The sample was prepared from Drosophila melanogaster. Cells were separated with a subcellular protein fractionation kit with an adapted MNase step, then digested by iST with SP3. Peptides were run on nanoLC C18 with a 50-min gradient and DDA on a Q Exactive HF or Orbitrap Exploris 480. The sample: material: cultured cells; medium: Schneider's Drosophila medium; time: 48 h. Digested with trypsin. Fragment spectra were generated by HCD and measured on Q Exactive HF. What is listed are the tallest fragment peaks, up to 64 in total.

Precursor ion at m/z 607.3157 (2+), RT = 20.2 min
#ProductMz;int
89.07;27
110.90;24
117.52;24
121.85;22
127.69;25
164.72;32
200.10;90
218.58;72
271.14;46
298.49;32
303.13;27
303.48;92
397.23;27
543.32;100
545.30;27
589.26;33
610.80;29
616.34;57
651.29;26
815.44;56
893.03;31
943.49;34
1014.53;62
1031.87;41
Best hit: AQAQAQAQAKAQ - 0.90
PTMs: none | Elemental formula: C49H84N18O18 | Theoretical neutral mass: 1212.6211 Da | Precursor error: -3.5 ppm | Intensity explained: 36% | Backbone bonds with an ion: 5 of 11 | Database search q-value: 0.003 | Organism: Drosophila melanogaster | Observed mass: 1212.617 Da | Cleavage: one end was not made by the enzyme
Matched peaks:
- 200.10: b2+
- 1014.53: y10+
- 616.34: y6+
- 815.44: y8+
- 271.14: b3+
- 943.49: y9+
- 545.30: y5+